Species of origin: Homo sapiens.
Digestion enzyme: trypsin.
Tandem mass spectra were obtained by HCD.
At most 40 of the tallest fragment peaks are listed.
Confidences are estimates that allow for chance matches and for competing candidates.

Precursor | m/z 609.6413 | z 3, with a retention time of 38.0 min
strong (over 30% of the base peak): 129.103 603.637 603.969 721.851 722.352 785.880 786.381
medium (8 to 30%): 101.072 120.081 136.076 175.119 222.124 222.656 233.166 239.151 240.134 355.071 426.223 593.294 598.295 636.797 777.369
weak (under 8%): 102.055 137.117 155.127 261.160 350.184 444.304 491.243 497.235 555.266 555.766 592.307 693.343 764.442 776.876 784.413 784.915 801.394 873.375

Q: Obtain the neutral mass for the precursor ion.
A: 1825.902 Da, obtained as 3 × (m/z − 1.00728).

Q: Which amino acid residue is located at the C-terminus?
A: Arginine, symbol R.

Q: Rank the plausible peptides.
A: QKQGIYEEYEDIRR
Confidence in the match: confident, 99%

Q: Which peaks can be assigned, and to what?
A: 101.072 = a1, 102.055 = immonium E, 120.081 = b2-H2O^2, 136.076 = immonium Y, 175.119 = y1, 222.656 = y3^2, 239.151 = b2-H2O, 240.134 = b2-NH3, 426.223 = y6^2, 444.304 = y3, 555.266 = y8^2, 555.766 = y8^2 13C, 603.637 = precursor-H2O^3, 603.969 = precursor-NH3^3, 636.797 = y9^2, 693.343 = y10^2, 721.851 = y11^2, 722.352 = y11^2 13C, 776.876 = y12-H2O^2, 777.369 = y12-NH3^2, 785.880 = y12^2, 786.381 = y12^2 13C

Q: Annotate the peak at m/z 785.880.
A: The signal at m/z 785.880 corresponds to y12^2, namely the last 12 residues (QGIYEEYEDIRR), charge 2+.